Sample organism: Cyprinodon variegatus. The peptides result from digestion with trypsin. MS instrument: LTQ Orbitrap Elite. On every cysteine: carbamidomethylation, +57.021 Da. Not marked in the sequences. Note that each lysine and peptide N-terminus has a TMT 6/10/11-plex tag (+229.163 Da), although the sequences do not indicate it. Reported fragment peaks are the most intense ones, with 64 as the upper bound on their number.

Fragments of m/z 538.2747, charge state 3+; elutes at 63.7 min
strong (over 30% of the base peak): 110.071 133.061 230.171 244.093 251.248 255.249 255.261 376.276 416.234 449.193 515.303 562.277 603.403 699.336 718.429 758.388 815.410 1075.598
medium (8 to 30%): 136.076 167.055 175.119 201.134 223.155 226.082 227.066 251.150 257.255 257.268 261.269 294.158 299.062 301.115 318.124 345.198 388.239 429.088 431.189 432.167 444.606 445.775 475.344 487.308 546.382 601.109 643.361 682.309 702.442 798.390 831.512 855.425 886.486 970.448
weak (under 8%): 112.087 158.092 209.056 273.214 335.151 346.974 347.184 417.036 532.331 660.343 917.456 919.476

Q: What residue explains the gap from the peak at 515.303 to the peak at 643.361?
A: That is a gap of 128.058, so it matches glutamine (Q) (residue mass 128.059).

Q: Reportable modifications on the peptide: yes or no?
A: None to report.

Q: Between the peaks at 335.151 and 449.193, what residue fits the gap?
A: Observed 114.042, residue mass 114.043, matched to asparagine (N).

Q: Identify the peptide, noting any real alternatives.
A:
* DAVQDGVHLNCR - 0.99

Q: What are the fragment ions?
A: y5 (699.336) | imm H (110.071) | b2 (416.234) | int QD (244.093) | y4 (562.277) | b3 (515.303) | b6 (815.410) | y3 (449.193) | b5 (758.388) | tag ion (230.171) | b1 (345.198) | a2 (388.239) | int HL-CO (223.155) | a3 (487.308) | y1 (175.119) | int QDG (301.115) | y7 (855.425) | int HL (251.150) | y3-NH3 (432.167) | y2-NH3 (318.124) | y5-NH3 (682.309) | b4 (643.361) | int GVH (294.158) | y8 (970.448) | y2 (335.151) | y1-NH3 (158.092) | imm R-NH3 (112.087)

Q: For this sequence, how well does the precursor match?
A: The theoretical m/z is 538.2736, which gives an error of +2.0 ppm.

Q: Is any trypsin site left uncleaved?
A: None present.

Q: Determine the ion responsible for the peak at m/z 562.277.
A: mz=562.277; ion=y4; description=the last 4 residues (LNCR), charge 1+

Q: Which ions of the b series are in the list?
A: b1, b2, b3, b4, b5 and b6.